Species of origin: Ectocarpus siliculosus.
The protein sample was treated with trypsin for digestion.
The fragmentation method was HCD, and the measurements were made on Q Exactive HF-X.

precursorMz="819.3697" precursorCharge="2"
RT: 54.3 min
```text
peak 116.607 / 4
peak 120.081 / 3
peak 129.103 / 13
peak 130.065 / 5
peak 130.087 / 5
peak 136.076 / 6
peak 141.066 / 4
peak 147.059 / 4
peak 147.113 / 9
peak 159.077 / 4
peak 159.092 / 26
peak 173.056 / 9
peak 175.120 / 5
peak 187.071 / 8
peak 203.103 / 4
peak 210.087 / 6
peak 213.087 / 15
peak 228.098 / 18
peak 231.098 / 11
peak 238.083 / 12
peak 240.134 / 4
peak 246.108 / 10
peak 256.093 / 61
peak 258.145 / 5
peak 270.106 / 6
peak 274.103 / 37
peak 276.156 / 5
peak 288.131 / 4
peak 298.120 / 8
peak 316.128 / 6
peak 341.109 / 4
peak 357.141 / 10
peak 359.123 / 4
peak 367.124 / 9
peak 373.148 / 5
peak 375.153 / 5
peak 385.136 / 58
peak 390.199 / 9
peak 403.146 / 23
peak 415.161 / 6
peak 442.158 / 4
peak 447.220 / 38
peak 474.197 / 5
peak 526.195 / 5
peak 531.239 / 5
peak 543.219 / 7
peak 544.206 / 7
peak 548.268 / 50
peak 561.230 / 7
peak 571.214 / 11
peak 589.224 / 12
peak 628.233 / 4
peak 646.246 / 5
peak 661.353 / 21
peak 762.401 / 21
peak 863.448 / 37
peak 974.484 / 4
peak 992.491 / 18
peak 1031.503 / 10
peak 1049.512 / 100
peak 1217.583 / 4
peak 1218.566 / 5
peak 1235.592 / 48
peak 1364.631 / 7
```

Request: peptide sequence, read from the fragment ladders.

The precursor's neutral mass is 1636.725 Da, given m/z 819.3697 and charge 2+.

y ladder from the C-terminus, baseline water + proton = 19.018:
y1 147.113: +128.095 = K
y2 276.156: +129.043 = E
y3 390.199: +114.043 = N
y4 447.220: +57.021 = G
y5 548.268: +101.048 = T
y6 661.353: +113.085 = L/I
y7 762.401: +101.048 = T
y8 863.448: +101.047 = T
y9 992.491: +129.043 = E
y10 1049.512: +57.021 = G
y11 1235.592: +186.080 = W
y12 1364.631: +129.039 = E
Step from the final y ion to the whole peptide (MH+): 273.10 = a gap, perhaps C(+57.02) + L/I, or S + W

From the N-terminus, the b series, with one proton (1.007) as its origin:
b2 173.056: +172.049 = a gap, perhaps D + G
b3 274.103: +101.047 = T
b4 403.146: +129.043 = E
b5 589.224: +186.078 = W
b6 646.246: +57.022 = G

What the steps support is <172.049>TEWGETTLTGNEK; they leave the rest open. L stands for leucine or isoleucine, which have the same mass.

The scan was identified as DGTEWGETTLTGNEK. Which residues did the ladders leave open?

DG weighs 172.048, for the gap of 172.049.
Total: 1636.722 Da calculated, 1636.725 Da from the precursor.

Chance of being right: 99%
Assignments:
ion	m/z
y1-H2O	129.103
y1-NH3	130.087
internal-GT-H2O	141.066
y1	147.113
internal-GT	159.077
imm W	159.092
b2	173.056
internal-GE	187.071
internal-TT	203.103
internal-TE-H2O	213.087
internal-TE	231.098
a3	246.108
b3-H2O	256.093
y2-H2O	258.145
b3	274.103
y2	276.156
internal-EW-H2O	298.120
internal-EW	316.128
internal-EWG	373.148
a4	375.153
b4-H2O	385.136
y3	390.199
b4	403.146
y4	447.220
internal-GTEW	474.197
y5-NH3	531.239
y5	548.268
a5	561.230
b5-H2O	571.214
b5	589.224
b6-H2O	628.233
b6	646.246
y6	661.353
y7	762.401
y8	863.448
y9-H2O	974.484
y9	992.491
y10-H2O	1031.503
y10	1049.512
y11-H2O	1217.583
y11-NH3	1218.566
y11	1235.592
y12	1364.631